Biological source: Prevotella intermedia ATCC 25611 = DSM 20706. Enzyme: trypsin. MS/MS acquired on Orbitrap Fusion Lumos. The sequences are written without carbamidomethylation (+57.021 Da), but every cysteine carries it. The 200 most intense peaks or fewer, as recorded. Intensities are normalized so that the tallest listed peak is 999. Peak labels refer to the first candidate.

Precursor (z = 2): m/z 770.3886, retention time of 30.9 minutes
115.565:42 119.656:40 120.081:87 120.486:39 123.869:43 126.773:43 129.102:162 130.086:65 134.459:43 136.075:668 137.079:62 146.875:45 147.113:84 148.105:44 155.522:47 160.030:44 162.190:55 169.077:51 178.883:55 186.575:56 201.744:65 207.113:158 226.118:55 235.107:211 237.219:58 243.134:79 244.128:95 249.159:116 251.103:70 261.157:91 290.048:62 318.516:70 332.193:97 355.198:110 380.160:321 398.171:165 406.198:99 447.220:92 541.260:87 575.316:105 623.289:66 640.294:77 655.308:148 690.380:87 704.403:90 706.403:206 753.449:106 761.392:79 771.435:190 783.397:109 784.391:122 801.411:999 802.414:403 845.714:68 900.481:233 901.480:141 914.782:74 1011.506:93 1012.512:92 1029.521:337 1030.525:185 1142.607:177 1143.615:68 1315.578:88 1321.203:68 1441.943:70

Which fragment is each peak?
y1	147.113
y2	261.157
y3	332.193
y4	447.220
y5	575.316
y7	801.411
y8	900.481
y9	1029.521
y10	1142.607
b2	235.107
b3	398.171
b5	640.294
y1-H2O	129.102
y1-NH3	130.086
y2-NH3	244.128
y7-H2O	783.397
y7-NH3	784.391
y9-H2O	1011.506
b3-H2O	380.160
a2	207.113
internal IE	243.134
internal SY	251.103
internal PEK	355.198
internal YIE	406.198
internal PEKDA	541.260
internal PEKDAN	655.308
immonium F	120.081
immonium Y	136.075
immonium Y isotope	137.079
y7 isotope	802.414
y8 isotope	901.480
y9-H2O isotope	1012.512
y9 isotope	1030.525
y10 isotope	1143.615

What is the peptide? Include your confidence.
  FSYIEVPEKDANK (confidence 99%)